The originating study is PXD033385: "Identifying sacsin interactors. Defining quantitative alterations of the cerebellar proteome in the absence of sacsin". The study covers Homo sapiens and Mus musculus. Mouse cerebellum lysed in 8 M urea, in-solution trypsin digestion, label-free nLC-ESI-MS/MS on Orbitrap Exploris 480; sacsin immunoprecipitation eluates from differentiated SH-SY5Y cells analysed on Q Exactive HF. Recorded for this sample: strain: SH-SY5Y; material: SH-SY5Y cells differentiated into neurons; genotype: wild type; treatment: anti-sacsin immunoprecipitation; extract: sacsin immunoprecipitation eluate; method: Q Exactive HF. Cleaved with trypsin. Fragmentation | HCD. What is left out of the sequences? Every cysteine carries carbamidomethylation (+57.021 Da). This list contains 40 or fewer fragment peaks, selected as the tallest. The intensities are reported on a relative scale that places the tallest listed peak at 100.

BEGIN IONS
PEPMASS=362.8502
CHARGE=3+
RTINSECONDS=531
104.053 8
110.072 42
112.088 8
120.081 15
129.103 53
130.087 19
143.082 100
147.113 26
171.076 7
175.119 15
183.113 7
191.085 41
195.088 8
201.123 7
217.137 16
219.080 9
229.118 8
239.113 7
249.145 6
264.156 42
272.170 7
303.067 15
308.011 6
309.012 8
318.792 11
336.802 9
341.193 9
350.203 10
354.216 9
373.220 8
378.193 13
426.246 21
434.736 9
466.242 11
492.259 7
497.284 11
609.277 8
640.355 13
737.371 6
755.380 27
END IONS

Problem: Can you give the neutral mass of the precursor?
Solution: That works out to 1085.529 Da: (m/z − 1.00728) × 3.

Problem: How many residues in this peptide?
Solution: Its length is 10 residues.

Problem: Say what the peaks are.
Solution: y1 (147.11), y3 (341.19), y6 (640.36), y7 (755.38), y7²⁺ (378.19), y8²⁺ (434.74), b2 (219.08), y1-H2O (129.10), y1-NH3 (130.09), y7-H2O (737.37), a2 (191.09), imm M (104.05), imm H (110.07)

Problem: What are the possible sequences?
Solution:
1. SMIDGNKGHK [99%]

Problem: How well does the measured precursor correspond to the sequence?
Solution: Theory gives m/z 362.8502; the error is then 0.0 ppm.

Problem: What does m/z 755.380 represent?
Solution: The signal at m/z 755.380 corresponds to y7, namely the last 7 residues (DGNKGHK), charge 1+.

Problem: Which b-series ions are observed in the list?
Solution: b2.

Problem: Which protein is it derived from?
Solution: Voltage-dependent calcium channel subunit alpha-2/delta-2 (CACNA2D2, Q9NY47, Homo sapiens), residues 595 to 604.